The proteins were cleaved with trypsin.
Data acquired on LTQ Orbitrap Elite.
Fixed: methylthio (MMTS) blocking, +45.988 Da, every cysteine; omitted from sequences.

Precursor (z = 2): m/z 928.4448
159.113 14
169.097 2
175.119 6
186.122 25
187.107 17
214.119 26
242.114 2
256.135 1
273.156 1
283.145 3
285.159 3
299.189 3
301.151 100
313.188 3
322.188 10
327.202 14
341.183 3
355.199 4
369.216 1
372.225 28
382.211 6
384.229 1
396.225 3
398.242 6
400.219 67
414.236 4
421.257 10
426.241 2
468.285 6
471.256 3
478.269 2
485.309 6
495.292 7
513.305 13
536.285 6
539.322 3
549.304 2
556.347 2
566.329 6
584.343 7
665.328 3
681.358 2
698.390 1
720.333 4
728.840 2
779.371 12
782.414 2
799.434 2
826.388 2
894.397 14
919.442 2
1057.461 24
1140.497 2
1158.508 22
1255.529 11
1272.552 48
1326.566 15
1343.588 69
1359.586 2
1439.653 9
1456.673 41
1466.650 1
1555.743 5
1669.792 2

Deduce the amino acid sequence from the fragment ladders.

Precursor m/z 928.4448, charge 2+, neutral mass 1854.875 Da.

From the C-terminus, the y series, with water plus one proton (19.018) as its origin:
y1 175.119: +156.101 = R
y2 322.188: +147.069 = F
y3 421.257: +99.069 = V
y4 536.285: +115.028 = D
y5 665.328: +129.043 = E
y6 779.371: +114.043 = N
y7 894.397: +115.026 = D
y8 1057.461: +163.064 = Y
y9 1158.508: +101.047 = T
y10 1272.552: +114.044 = N
y11 1343.588: +71.036 = A
y12 1456.673: +113.085 = L/I
y13 1555.743: +99.070 = V
y14 1669.792: +114.049 = N
MH+ minus the last y ion: 186.09 = possibly W, or S + V

From a start of one proton (1.007), the b ions read from the N-terminal end:
b2 187.107: +186.100 = possibly S + V
b3 301.151: +114.044 = N
b4 400.219: +99.068 = V
b5 513.305: +113.086 = L/I
b6 584.343: +71.038 = A
b7 698.390: +114.047 = N
b8 799.434: +101.044 = T

So far the sequence reads <186.100>NVLANTYDNEDVFR, with masses in place of the unread parts. Read L as L or I.

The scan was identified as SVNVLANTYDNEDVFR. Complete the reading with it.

186.100 Da is SV, whose residues add up to 186.100.
Total: 1854.875 Da calculated, 1854.875 Da from the precursor.

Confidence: 99%
Labelled peaks: 175.119: y1 +R, 322.188: y2 +F, 421.257: y3 +V, 536.285: y4 +D, 665.328: y5 +E, 779.371: y6 +N, 894.397: y7 +D, 1057.461: y8 +Y, 1158.508: y9 +T, 1272.552: y10 +N, 1343.588: y11 +A, 1456.673: y12 +L, 728.840: y12++, 1555.743: y13 +V, 1669.792: y14 +N, 187.107: b2 +SV, 301.151: b3 +N, 400.219: b4 +V, 513.305: b5 +L, 584.343: b6 +A, 698.390: b7 +N, 799.434: b8 +T, 1140.497: y9-H2O, 1255.529: y10-NH3, 1326.566: y11-NH3, 1439.653: y12-NH3, 720.333: y12-NH3++, 826.388: y14-H2O++, 169.097: b2-H2O, 382.211: b4-H2O, 495.292: b5-H2O, 566.329: b6-H2O, 681.358: b7-NH3, 159.113: a2, 273.156: a3, 372.225: a4, 485.309: a5, 556.347: a6, 919.442: precursor-H2O++, 186.122: internal-VN-CO, 214.119: internal-VN, 313.188: internal-VNV, 327.202: internal-NVL, 398.242: internal-NVLA